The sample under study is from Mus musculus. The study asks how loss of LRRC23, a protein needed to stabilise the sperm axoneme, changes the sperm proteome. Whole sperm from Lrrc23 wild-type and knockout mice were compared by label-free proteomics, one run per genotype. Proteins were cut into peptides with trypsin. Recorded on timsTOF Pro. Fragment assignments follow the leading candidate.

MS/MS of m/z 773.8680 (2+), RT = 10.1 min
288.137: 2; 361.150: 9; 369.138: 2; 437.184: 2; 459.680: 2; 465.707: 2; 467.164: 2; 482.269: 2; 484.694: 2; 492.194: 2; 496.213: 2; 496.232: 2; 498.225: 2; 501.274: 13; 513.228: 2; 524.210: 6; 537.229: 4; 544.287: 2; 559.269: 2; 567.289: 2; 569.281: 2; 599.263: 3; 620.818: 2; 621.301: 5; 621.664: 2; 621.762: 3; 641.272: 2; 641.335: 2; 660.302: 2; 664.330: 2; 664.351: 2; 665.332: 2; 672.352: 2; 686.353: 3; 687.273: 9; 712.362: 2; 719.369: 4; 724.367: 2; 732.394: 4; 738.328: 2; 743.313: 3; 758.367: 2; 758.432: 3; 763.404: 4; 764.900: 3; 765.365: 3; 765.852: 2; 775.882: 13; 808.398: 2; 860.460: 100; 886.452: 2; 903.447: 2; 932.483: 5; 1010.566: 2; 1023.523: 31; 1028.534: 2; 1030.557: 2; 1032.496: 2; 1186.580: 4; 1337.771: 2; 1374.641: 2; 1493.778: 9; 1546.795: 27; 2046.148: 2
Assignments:
- y4, 501.27
- y5 +Y, 664.33
- y6 +V, 763.40
- y7 +P, 860.46
- y8 +Y, 1023.52
- y9 +Y, 1186.58
- b3 +SC(cam)L, 361.15
- b4 +Y, 524.21
- b5 +Y, 687.27
- y10-H2O++, 641.34
- prec-NH3++, 765.37
- internal C(cam)LY, 437.18
Best candidate: SC(cam)LYYPVYPQTR
Reliability: firm
Modifications: carbamidomethylation on C2
Chemical formula: C71H103N17O20S
Calculated mass: 1545.7286 Da
Mass error: -4.6 ppm
Explained intensity: 53%
Neutral mass: 1545.721 Da
Residues whose order the peaks leave open: S1-L3, P9-R12